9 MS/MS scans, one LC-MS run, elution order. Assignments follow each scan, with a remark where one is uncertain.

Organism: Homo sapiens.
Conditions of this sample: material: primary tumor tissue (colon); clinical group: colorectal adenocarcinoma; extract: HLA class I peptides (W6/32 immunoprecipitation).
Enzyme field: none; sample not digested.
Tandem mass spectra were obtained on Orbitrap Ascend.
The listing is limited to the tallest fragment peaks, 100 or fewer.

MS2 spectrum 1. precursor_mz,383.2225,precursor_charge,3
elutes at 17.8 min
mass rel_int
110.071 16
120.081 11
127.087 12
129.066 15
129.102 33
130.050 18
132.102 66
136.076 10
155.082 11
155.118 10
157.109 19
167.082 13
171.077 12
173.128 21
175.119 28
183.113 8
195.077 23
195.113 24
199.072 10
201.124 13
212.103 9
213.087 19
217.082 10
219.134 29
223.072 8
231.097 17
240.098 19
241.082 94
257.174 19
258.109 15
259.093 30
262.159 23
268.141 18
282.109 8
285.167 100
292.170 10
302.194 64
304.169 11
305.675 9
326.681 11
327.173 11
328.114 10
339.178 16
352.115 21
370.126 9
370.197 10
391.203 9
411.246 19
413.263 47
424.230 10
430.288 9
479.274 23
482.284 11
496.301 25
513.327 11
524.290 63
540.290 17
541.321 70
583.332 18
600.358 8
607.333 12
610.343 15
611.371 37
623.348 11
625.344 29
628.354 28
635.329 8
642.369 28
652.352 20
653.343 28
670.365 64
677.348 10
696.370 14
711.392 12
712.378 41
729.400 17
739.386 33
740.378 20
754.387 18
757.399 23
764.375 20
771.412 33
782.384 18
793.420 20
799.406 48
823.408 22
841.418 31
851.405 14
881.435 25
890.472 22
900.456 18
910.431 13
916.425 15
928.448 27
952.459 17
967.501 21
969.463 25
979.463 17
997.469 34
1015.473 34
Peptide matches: not identified

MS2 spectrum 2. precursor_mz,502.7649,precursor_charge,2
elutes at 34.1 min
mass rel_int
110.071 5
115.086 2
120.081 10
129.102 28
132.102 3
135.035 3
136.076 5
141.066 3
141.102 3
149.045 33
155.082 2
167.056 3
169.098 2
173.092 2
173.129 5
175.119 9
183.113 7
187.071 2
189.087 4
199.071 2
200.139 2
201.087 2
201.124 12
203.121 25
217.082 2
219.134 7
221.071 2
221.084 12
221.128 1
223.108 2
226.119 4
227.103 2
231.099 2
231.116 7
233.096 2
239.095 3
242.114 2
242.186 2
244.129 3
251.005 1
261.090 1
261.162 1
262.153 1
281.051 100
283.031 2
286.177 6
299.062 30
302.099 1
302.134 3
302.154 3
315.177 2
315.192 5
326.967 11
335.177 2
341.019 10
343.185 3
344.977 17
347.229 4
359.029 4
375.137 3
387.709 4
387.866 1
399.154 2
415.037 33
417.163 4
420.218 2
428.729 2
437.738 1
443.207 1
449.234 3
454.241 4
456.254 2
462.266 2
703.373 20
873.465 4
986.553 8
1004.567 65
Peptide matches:
1) MVAPGSVTSR, probability 80%
Peak assignments: 175.119 y1; 203.121 a2; 231.116 b2; 262.153 y2; 302.154 b3; 343.185 y7-H2O++; 387.709 y8++; 428.729 y9-NH3++; 462.266 y4; 703.373 y7

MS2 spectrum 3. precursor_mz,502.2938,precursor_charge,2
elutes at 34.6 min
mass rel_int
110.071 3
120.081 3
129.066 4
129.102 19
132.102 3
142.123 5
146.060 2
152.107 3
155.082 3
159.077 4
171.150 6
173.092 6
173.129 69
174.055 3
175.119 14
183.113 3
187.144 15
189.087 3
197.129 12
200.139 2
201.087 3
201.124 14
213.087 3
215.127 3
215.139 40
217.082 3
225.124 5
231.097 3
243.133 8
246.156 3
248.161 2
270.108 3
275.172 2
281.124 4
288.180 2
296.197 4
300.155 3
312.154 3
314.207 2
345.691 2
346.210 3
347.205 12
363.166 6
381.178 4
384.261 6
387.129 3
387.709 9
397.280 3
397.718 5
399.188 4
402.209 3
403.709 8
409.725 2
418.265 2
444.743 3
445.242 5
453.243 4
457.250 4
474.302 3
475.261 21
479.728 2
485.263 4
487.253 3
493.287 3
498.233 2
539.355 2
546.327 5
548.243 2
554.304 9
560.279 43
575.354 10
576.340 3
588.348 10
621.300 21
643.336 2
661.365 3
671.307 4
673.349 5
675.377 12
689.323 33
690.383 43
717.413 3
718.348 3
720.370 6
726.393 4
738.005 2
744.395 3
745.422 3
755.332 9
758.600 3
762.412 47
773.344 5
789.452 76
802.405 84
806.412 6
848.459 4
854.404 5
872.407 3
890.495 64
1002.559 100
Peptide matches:
1) ITVDTKAAGK, probability 98%
Peak assignments: 129.102 y1-H2O; 187.144 a2; 197.129 b2-H2O; 215.139 b2; 275.172 y3; 288.180 y6++; 296.197 b3-H2O; 314.207 b3; 345.691 y7++; 346.210 y4; 474.302 y5; 493.287 p-H2O++; 575.354 y6; 673.349 y7-NH3; 690.383 y7; 789.452 y8; 890.495 y9
Probable second peptide in the scan: ELSSLQTAR (2+), giving 175.119 y1; 243.133 b2; 246.156 y2; 347.205 y3; 475.261 y4; 588.348 y5; 675.377 y6; 762.412 y7

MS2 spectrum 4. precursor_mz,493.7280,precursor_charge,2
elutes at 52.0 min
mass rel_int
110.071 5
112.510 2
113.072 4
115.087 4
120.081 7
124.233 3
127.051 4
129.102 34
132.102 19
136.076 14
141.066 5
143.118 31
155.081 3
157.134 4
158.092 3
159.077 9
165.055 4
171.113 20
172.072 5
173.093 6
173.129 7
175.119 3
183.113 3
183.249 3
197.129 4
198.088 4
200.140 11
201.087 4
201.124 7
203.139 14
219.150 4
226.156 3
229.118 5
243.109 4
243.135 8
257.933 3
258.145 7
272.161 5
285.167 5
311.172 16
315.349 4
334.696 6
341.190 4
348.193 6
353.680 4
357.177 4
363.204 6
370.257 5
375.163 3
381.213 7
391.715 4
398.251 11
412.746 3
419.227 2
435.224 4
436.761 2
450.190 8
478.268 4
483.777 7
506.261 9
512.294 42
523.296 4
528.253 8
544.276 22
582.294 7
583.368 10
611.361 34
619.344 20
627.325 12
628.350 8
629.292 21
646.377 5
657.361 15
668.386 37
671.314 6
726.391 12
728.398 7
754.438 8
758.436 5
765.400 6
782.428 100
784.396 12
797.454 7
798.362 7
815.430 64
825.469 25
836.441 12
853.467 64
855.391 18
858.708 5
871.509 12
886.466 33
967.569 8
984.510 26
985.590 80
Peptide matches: none found
Several fragments fit a peptide of similar m/z: RQINVGNAL (2+), giving 132.102 y1; 203.139 y2; 285.167 b2; 398.251 b3; 512.294 b4; 611.361 b5; 668.386 b6; 782.428 b7; 853.467 b8

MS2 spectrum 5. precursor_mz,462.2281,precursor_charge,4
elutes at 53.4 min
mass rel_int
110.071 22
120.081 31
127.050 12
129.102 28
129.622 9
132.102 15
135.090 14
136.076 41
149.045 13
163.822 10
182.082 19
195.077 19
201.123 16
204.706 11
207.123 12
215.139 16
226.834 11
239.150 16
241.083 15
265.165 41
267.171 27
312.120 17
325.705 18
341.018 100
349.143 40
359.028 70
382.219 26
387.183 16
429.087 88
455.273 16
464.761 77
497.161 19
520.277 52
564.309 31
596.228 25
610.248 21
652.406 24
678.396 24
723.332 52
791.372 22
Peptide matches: not identified

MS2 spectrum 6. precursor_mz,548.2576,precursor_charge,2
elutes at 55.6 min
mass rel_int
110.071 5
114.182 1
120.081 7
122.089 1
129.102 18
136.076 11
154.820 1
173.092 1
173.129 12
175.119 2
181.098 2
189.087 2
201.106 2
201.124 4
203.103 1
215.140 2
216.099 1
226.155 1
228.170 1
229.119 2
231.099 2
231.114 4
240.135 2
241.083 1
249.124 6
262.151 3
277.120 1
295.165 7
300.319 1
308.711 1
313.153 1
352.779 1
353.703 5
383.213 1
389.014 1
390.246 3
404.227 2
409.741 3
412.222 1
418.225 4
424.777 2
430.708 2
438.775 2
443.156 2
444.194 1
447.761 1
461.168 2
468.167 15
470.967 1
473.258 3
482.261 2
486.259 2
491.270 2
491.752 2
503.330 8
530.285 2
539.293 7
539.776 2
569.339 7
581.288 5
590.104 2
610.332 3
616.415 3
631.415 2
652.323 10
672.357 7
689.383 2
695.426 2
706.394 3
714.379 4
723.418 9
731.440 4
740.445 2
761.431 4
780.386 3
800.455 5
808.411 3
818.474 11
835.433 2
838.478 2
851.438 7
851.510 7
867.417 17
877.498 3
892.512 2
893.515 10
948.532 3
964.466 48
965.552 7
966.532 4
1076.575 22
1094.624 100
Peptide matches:
1) MPSQAFQMR, probability 95%
Peak assignments: 120.081 Imm-F; 175.119 y1; 201.106 a2; 444.194 b4; 581.288 y4; 652.323 y5; 780.386 y6; 867.417 y7; 964.466 y8
Probable second peptide in the scan: EFSDIIKSR (2+), giving 262.151 y2; 277.120 b2; 390.246 y3; 503.330 y4; 616.415 y5; 731.440 y6; 818.474 y7

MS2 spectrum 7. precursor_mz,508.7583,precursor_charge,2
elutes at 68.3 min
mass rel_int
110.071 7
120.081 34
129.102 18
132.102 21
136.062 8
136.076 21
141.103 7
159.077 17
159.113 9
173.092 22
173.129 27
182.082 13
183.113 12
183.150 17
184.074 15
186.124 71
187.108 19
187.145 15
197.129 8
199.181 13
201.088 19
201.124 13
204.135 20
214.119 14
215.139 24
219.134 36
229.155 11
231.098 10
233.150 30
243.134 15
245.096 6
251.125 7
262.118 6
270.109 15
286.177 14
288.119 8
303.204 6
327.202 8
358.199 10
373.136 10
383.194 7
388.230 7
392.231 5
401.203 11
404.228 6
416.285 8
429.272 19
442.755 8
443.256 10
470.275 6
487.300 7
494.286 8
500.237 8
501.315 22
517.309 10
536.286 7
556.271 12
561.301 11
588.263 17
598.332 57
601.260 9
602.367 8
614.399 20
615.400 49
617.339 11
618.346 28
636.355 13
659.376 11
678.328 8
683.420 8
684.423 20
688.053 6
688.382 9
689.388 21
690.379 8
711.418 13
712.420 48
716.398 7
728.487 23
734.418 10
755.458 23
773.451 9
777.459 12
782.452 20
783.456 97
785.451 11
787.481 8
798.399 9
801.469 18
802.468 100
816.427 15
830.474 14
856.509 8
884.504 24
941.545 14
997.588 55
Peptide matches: unknown

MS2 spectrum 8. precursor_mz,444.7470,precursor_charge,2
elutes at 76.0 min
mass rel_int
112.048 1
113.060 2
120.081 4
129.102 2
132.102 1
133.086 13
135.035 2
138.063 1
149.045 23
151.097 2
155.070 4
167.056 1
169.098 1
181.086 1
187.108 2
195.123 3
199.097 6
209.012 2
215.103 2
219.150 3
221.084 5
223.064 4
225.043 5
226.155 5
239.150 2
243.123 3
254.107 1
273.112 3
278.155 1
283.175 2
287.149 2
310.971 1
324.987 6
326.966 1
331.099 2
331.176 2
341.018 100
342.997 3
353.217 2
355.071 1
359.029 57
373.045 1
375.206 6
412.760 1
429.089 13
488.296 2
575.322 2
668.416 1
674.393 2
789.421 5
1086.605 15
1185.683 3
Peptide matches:
1) VDVSLPKM, probability 90%
Peak assignments: 187.108 a2; 215.103 b2; 278.155 y2; 375.206 y3; 488.296 y4; 575.322 y5; 674.393 y6; 789.421 y7

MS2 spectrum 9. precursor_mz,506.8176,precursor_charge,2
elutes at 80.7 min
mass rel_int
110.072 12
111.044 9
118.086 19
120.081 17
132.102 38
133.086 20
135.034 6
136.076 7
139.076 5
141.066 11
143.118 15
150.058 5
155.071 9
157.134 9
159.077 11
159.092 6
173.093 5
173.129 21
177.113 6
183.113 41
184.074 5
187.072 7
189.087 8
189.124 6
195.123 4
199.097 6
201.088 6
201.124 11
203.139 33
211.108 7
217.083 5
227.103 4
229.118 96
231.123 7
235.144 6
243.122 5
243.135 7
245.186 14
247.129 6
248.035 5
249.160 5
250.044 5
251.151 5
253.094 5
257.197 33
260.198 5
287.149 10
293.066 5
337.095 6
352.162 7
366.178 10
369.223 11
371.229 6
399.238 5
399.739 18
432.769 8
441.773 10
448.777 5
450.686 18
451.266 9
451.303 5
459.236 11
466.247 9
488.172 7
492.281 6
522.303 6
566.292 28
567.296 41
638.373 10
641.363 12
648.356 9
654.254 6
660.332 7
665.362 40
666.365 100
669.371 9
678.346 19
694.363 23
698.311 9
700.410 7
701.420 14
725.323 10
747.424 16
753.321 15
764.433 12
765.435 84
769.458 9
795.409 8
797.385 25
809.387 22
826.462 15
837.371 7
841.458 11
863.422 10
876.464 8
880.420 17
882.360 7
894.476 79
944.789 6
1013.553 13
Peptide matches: no reliable match